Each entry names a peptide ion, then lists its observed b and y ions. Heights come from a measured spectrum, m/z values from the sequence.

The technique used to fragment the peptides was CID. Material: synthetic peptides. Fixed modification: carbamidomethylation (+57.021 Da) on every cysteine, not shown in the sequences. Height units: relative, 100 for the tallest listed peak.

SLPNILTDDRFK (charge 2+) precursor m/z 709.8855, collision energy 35
201.123 1 b2
294.181 1 y2
298.176 1 b3
391.196 1 y6^2
412.219 1 b4
450.282 6 y3
504.280 1 y8^2
525.303 2 b5
561.301 1 y9^2
563.299 1 b10^2
565.309 7 y4
609.828 100 y10^2
638.387 1 b6
666.370 2 y11^2
680.336 4 y5
739.435 1 b7
781.384 10 y6
854.462 1 b8
894.468 14 y7
969.489 2 b9
1007.552 3 y8
1121.595 1 y9
1125.590 1 b10
1218.648 5 y10
1272.658 1 b11
1331.732 1 y11

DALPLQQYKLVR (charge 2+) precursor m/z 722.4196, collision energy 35
274.187 2 y2
300.155 2 b3
387.271 7 y3
397.208 1 b4
403.748 1 y6^2
467.777 4 y7^2
510.292 1 b5
515.366 5 y4
524.319 4 y8^2
529.287 2 b9^2
572.846 100 y9^2
629.388 28 y10^2
635.364 1 b11^2
638.351 1 b6
664.906 26 y11^2
678.430 9 y5
766.409 1 b7
806.488 14 y6
929.473 2 b8
934.547 14 y7
1047.631 5 y8
1057.568 1 b9
1144.684 41 y9
1170.652 2 b10
1257.768 1 y10
1269.720 4 b11
1328.805 1 y11

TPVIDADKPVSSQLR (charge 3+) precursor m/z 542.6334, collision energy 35
175.119 2 y1
199.108 10 b2
252.150 1 y4^2
288.203 1 y2
295.666 1 y5^2
298.176 21 b3
345.201 1 y6^2
393.727 39 y7^2
411.260 16 b4
416.262 2 y3
420.727 1 b8^2
457.775 15 y8^2
469.253 2 b9^2
503.294 8 y4
515.288 7 y9^2
518.787 10 b10^2
526.287 9 b5
550.807 12 y10^2
562.303 1 b11^2
590.326 26 y5
597.324 4 b6
605.819 1 b12^2
608.320 92 y11^2
664.862 100 y12^2
689.394 6 y6
712.351 12 b7
714.396 80 y13^2
726.391 2 b14^2
762.923 13 y14^2
786.447 28 y7
840.446 10 b8
914.542 1 y8
937.499 1 b9
1029.569 1 y9
1036.567 1 b10
1100.606 1 y10
1123.599 1 b11

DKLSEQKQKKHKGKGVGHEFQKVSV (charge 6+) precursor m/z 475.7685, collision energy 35
179.110 1 b3^2
205.118 26 y2
216.644 1 y4^2
222.626 4 b4^2
244.129 13 b2
277.152 3 b7^3
280.674 2 y5^2
304.187 8 y3
319.838 2 b8^3
325.175 3 y8^3
344.182 2 y9^3
351.177 11 b6^2
357.213 21 b3
362.536 5 b9^3
377.205 5 y10^3
396.212 8 y11^3
405.235 17 b10^3
415.224 7 b7^2
418.729 7 y7^2
432.282 52 y4
444.245 56 b4
457.917 31 y13^3
479.254 13 b8^2
487.259 6 y8^2
493.619 25 b12^3
512.627 18 b13^3
543.301 35 b9^2
546.302 88 y15^3
555.325 42 b14^3
560.340 61 y5
573.288 100 b5
574.332 28 b15^3
593.814 43 y11^2
607.349 22 b10^2
607.355 22 b16^3
626.362 17 b17^3
631.699 5 y17^3
657.862 10 y12^2
674.385 7 y18^3
686.373 11 y13^2
701.346 15 b6
707.409 31 y6
739.926 2 b12^2
750.420 2 y14^2
759.769 2 y20^3
764.085 11 b20^3
768.436 9 b13^2
802.784 2 y21^3
806.772 15 b21^3
829.441 5 b7
832.484 1 b14^2
836.451 6 y7
849.470 1 b22^3
869.489 1 y23^3
882.493 1 b23^3
910.529 1 b16^2
911.503 1 b24^3
912.187 1 y24^3
957.500 1 b8
973.510 1 y8
1007.569 1 b18^2
1011.074 1 y18^2
1030.532 1 y9
1072.090 1 b19^2
1085.595 1 b9
1186.621 1 y11
1213.690 1 b10
1273.701 1 b22^2
1314.716 1 y12

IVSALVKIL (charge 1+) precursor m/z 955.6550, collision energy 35
300.192 1 b3
371.229 5 b4
373.281 4 y3
472.349 2 y4
484.313 15 b5
583.381 21 b6
585.433 1 y5
656.471 1 y6
711.476 11 b7
743.503 2 y7
824.560 100 b8
842.571 1 y8